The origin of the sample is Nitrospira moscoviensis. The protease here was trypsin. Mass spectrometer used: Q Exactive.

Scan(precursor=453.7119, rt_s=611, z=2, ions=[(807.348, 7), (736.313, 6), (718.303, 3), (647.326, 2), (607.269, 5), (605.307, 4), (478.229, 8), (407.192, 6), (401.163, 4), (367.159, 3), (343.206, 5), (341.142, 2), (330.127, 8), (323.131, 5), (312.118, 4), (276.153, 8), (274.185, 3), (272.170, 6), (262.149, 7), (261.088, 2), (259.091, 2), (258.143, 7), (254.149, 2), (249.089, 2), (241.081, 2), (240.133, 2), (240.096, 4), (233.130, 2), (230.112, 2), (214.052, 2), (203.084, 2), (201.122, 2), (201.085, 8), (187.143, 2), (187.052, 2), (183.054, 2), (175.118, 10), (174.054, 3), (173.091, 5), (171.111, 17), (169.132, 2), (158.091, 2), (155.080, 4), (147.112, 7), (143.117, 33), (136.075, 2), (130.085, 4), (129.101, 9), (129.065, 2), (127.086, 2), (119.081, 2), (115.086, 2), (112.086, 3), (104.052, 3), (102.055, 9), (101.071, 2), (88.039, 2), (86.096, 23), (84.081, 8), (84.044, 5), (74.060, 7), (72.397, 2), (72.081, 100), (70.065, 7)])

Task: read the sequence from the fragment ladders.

Precursor neutral mass is 905.409 Da (m/z 453.7119, charge state 2+).

y series, read from the C-terminus, beginning at water plus a proton (19.018):
y1 147.112: +128.094 = K
y2 276.153: +129.041 = E
y3 407.192: +131.039 = M
y4 478.229: +71.037 = A
y5 607.269: +129.040 = E
y6 736.313: +129.044 = E
y7 807.348: +71.035 = A
MH+ minus the last y ion: 99.07 = V

Spectrum assigned to VAEEAMEK (calc. 905.416 Da).

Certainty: 0.99
Fragment matches:
72.08,imm. V
84.04,imm. E-H2O
84.08,imm. K-NH3
102.06,imm. E
104.05,imm. M
129.10,y1-H2O
130.09,y1-NH3
143.12,a2
147.11,y1
171.11,b2
173.09,AE-CO internal
201.09,AE internal
203.08,AM internal
241.08,EE-H2O internal
258.14,y2-H2O
259.09,EE internal
261.09,ME internal
276.15,y2
312.12,AEE-H2O internal
330.13,AEE internal
401.16,AEEA internal
407.19,y3
478.23,y4
607.27,y5
718.30,y6-H2O
736.31,y6
807.35,y7